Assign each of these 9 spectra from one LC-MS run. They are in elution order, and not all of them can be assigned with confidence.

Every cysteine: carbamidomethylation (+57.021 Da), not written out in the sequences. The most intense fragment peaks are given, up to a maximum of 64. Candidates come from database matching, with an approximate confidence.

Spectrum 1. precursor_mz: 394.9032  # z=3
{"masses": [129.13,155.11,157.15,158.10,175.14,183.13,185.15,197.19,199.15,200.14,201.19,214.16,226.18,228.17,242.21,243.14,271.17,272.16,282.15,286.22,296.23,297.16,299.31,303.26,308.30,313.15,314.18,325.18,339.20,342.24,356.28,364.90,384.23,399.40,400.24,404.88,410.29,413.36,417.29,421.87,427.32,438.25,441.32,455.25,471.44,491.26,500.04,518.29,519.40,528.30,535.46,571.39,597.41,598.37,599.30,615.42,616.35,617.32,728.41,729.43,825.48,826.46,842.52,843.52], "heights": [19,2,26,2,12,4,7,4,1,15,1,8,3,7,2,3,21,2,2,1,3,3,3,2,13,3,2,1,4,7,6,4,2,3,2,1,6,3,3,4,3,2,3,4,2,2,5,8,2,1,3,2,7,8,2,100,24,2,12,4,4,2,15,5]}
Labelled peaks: 615.42 y(5) | 157.15 a(2) or y(1)-H2O | 616.35 y(5) iso1 | 842.52 y(7) | 308.30 y(5) 2+ | 728.41 y(6) | 175.14 y(1) | 598.37 y(5)-NH3 | 518.29 y(4) | 214.16 a(3) | 228.17 b(5) 2+ | 185.15 b(2) | 597.41 y(5)-H2O | 843.52 y(7) iso1 | 500.04 y(9) 2+ | 825.48 y(7)-NH3 | 455.25 b(5) | 421.87 y(7) 2+ | 364.90 y(6) 2+ | 729.43 y(6) iso1 | 535.46 y(10) 2+ | 417.29 y(3) | 242.21 b(3) | 826.46 y(7)-NH3 iso1 | 303.26 y(2) | 599.30 y(5)-NH3 iso1 | 519.40 y(4) iso1
Match: IAGVNLPTNKR
Certainty: medium, 70%
Competing matches: IAGVNIPTNKR [very low, 25%]

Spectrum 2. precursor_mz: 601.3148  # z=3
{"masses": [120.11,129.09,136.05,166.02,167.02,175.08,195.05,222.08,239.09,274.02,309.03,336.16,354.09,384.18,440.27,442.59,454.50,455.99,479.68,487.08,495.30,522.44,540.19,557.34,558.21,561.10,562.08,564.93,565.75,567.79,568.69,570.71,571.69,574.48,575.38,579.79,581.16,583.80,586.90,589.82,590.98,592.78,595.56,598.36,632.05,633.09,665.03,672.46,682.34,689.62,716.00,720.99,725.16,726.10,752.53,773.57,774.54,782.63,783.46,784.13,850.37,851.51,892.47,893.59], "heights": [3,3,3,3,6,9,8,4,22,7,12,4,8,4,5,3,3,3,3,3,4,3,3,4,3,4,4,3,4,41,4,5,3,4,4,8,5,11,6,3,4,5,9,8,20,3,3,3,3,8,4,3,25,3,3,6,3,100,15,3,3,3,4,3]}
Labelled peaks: 782.63 y(14) 2+ | 567.79 y(15) 3+ | 725.16 y(13) 2+ | 239.09 b(2) | 632.05 y(11) 2+ | 595.56 parent-H2O 3+ | 175.08 y(1) | 689.62 y(12) 2+ | 354.09 b(3) | 440.27 y(4) | 892.47 y(8) | 540.19 b(5) | 893.59 y(8) iso1 | 682.34 y(6)
Match: THDADTIRPLLEAGHR
Certainty: high, 99%
Stretches of unproven order: T6-R8, P9-L10, L11-E12, A13-H15

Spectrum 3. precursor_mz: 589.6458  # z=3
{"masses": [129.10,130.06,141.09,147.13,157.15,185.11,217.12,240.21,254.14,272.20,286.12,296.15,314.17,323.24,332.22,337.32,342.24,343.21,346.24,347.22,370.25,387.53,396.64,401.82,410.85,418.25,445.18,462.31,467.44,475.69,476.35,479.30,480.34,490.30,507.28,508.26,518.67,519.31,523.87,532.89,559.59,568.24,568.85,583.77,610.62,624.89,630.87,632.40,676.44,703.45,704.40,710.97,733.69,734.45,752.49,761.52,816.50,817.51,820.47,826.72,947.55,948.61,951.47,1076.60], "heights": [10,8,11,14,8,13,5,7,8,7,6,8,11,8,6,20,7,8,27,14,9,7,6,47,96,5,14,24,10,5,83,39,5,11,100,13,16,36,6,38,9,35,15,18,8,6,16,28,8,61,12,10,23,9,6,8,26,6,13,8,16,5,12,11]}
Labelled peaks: 507.28 b(4) | 410.85 b(7) 2+ | 476.35 b(8) 2+ | 703.45 y(7) | 479.30 a(4) | 532.89 b(9) 2+ | 519.31 y(5) | 568.24 b(10) 2+ | 632.40 y(6) | 346.24 b(6) 2+ | 816.50 y(8) | 462.31 y(4) | 583.77 parent-H2O 3+ | 947.55 y(9) | 630.87 y(12) 2+ | 445.18 y(4)-NH3 | 147.13 y(1) | 347.22 y(3) | 508.26 b(4) iso1 | 820.47 b(7) | 951.47 b(8) | 704.40 y(7) iso1 | 1076.60 y(10) | 490.30 b(4)-NH3 | 710.97 b(13) 2+ | 129.10 a(1) or y(1)-H2O | 467.44 b(8)-H2O 2+ | 370.25 b(3) | 254.14 b(4) 2+ | 761.52 b(14) 2+ | 342.24 a(3) | 624.89 b(11) 2+ | 523.87 b(9)-H2O 2+ | 752.49 b(14)-H2O 2+ | 817.51 y(8) iso1 | 948.61 y(9) iso1
Match: RVNHPSEMIAIGDTVK
Certainty: high, 99%
Stretches of unproven order: R1-N3, P5-S6

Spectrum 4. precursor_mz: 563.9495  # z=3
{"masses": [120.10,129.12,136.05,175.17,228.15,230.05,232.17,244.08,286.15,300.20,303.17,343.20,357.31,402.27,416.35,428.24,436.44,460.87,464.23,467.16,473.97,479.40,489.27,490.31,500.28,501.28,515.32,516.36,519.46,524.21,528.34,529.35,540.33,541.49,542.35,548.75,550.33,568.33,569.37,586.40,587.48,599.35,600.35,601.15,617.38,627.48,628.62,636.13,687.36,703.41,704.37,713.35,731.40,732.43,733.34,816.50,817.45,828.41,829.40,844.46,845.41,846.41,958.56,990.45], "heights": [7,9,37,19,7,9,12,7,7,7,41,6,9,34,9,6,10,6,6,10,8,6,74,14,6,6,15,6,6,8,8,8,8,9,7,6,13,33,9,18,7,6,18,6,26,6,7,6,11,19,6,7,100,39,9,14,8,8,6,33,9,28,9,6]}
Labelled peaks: 731.40 b(5) | 489.27 y(5) | 303.17 y(3) | 136.05 immonium Y | 402.27 y(4) | 568.33 b(4) | 844.46 b(6) | 846.41 y(8) | 617.38 y(6) | 703.41 a(5) | 175.17 y(1) | 600.35 y(6)-NH3 | 490.31 y(5) iso1 | 816.50 a(6) | 550.33 b(4)-H2O | 232.17 y(2) | 467.16 b(3) | 845.41 b(6) iso1 | 958.56 b(7) | 569.37 b(4) iso1 | 129.12 a(1) | 540.33 a(4) | 828.41 y(8)-H2O | 120.10 immonium F | 713.35 b(5)-H2O | 286.15 y(3)-NH3 | 599.35 y(6)-H2O | 601.15 y(6)-NH3 iso1
Match: RYFTYLNDQSVAGR
Certainty: high, 99%
Stretches of unproven order: R1-F3

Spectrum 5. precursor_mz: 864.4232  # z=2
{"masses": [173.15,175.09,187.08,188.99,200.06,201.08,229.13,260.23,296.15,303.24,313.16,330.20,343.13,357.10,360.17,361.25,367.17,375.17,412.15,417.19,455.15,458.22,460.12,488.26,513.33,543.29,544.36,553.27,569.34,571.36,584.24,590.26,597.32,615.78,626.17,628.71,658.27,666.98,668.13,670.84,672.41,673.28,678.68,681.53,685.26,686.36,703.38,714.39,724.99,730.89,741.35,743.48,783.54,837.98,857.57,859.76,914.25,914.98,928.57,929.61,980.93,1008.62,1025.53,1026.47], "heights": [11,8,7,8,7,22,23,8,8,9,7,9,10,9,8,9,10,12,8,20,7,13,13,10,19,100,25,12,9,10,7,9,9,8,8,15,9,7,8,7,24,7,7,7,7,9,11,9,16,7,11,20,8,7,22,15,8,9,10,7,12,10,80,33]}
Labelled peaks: 543.29 y(5) | 1025.53 y(10) | 1026.47 y(10) iso1 | 544.36 y(5) iso1 | 672.41 y(6) | 229.13 b(2) | 857.57 y(8) | 201.08 a(2) | 743.48 y(7) | 417.19 b(4) | 513.33 y(10) 2+ | 703.38 b(7) | 571.36 b(6)-H2O | 928.57 y(9) | 488.26 b(5) | 686.36 b(7)-NH3 | 175.09 y(1) | 360.17 b(3) | 685.26 b(7)-H2O | 673.28 y(6) iso1 | 929.61 y(9) iso1
Match: DIMGATNPANAEPGTIR
Certainty: high, 99%
Stretches of unproven order: D1-I2, T6-N7, P13-I16

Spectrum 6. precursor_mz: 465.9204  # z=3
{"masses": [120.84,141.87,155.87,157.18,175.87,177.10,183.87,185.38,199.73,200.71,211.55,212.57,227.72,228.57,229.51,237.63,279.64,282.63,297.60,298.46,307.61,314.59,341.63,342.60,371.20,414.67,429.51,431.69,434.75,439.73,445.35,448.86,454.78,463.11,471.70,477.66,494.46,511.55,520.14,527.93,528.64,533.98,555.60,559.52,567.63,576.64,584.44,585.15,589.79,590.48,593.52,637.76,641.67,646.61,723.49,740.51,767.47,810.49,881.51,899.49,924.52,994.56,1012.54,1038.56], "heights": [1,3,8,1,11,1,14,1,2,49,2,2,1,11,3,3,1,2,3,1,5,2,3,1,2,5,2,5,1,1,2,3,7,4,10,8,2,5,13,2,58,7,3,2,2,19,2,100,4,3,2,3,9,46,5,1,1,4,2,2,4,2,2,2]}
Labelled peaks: 585.15 y(9) 2+ | 528.64 y(8) 2+ | 471.70 y(7) 2+ | 641.67 y(10) 2+ | 494.46 y(3)
Match: NLLNNSFVYRR
Certainty: high, 99%
Stretches of unproven order: N5-V8, Y9-R11

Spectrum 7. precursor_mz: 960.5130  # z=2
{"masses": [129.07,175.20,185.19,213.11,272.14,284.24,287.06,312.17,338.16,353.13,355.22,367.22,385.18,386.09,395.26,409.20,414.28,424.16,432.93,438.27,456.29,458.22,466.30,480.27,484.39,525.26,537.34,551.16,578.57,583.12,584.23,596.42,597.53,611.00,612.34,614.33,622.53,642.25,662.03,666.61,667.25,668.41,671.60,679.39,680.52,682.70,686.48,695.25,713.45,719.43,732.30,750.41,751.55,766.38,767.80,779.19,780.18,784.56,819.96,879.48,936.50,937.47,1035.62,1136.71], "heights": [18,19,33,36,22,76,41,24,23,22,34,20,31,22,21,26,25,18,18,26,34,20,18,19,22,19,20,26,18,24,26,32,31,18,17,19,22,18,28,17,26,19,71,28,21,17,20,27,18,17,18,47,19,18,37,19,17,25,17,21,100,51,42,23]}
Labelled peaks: 936.50 y(9) | 284.24 b(3) | 937.47 y(9) iso1 | 750.41 y(7) | 1035.62 y(10) | 213.11 b(2) | 355.22 a(4) | 456.29 a(5) | 185.19 a(2) | 679.39 y(6) | 551.16 y(5) | 409.20 y(3) | 784.56 b(9) | 1136.71 y(11) | 338.16 y(2) | 484.39 b(5) | 879.48 y(8) | 537.34 b(6)-H2O | 480.27 y(4) | 175.20 y(1) | 751.55 y(7) iso1 | 614.33 a(7) | 466.30 b(5)-H2O | 713.45 b(8) | 642.25 b(7) | 766.38 b(9)-H2O
Match: VLAVTASAATVGEAQAAAYR
Certainty: high, 99%
Stretches of unproven order: V1-L2, V4-T5, A6-S7

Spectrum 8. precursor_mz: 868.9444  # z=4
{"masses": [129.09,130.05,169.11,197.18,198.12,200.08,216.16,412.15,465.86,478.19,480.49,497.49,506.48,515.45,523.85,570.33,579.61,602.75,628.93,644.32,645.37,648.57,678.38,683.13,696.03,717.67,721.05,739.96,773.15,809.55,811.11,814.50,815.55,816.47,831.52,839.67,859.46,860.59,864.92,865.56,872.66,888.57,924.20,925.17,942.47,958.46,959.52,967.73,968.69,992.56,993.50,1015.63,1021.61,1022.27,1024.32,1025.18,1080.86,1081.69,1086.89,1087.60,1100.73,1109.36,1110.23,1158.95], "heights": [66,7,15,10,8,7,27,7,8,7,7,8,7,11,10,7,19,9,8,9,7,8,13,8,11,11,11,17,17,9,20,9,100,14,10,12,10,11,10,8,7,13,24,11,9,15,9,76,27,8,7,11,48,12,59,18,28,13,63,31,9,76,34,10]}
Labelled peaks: 815.55 y(23) 3+ | 967.73 y(18) 2+ | 1109.36 y(21) 2+ | 129.09 y(1)-H2O | 1086.89 y(32) 3+ | 1024.32 y(19) 2+ | 1021.61 y(30) 3+ | 1087.60 y(10)-H2O | 216.16 b(2) | 924.20 y(17) 2+ | 579.61 b(12) 2+ | 739.96 y(21) 3+ | 958.46 b(10) | 888.57 y(16) 2+ | 678.38 y(6) | 721.05 y(20) 3+ | 515.45 b(11) 2+ | 831.52 y(15) 2+ or a(9) | 1158.95 y(22) 2+ | 859.46 b(9) | 959.52 b(10) iso1 | 992.56 b(21) 2+ or y(29) 3+ | 628.93 b(13) 2+ | 412.15 b(4) | 478.19 y(4)
Match: SKPVSGSSEVAQVGIISANGDREVGEKIAEAMEK
Certainty: high, 99%
Stretches of unproven order: S1-K2, P3-V4, S5-E9, N19-I28, A29-E30, A31-K34

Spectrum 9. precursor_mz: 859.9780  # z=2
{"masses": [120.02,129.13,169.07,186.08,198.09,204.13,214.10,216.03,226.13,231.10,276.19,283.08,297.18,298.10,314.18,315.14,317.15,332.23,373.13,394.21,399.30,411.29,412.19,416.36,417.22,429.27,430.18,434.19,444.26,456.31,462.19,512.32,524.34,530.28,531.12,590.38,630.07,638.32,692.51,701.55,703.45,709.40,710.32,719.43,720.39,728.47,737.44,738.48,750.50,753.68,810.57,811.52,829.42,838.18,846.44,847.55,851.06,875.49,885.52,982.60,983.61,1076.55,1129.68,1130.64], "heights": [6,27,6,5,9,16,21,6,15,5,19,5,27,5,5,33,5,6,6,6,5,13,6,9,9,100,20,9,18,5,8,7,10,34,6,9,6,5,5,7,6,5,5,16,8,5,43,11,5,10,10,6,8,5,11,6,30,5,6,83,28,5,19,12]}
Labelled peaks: 429.27 y(4) | 982.60 y(9) | 737.44 b(6) | 530.28 y(5) | 315.14 b(3) | 851.06 parent-H2O 2+ | 983.61 y(9) iso1 | 297.18 b(3)-H2O | 129.13 y(1)-H2O | 214.10 b(2) | 430.18 y(4) iso1 | 1129.68 y(10) | 444.26 b(4)-H2O | 719.43 b(6)-H2O | 204.13 y(2) | 411.29 y(4)-H2O | 1130.64 y(10) iso1 | 810.57 y(14) 2+ | 753.68 y(13) 2+ | 434.19 a(4) or y(8)-H2O 2+ | 590.38 b(5) | 462.19 b(4) | 512.32 y(5)-H2O | 332.23 y(3) | 120.02 immonium F | 531.12 y(5) iso1 | 885.52 y(8) | 314.18 y(3)-H2O | 709.40 a(6) | 1076.55 b(9)
Match: VNTFKFPELITPQGK
Certainty: high, 99%
Stretches of unproven order: E8-L9, G14-K15

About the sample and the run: The study covers Rhizobium sp. Leaf68 and Sphingomonas sp. Leaf257. Digestion was done with trypsin. Tandem mass spectra were obtained on Orbitrap Fusion by means of HCD fragmentation. The fragment scans are low resolution (about ±0.5 m/z).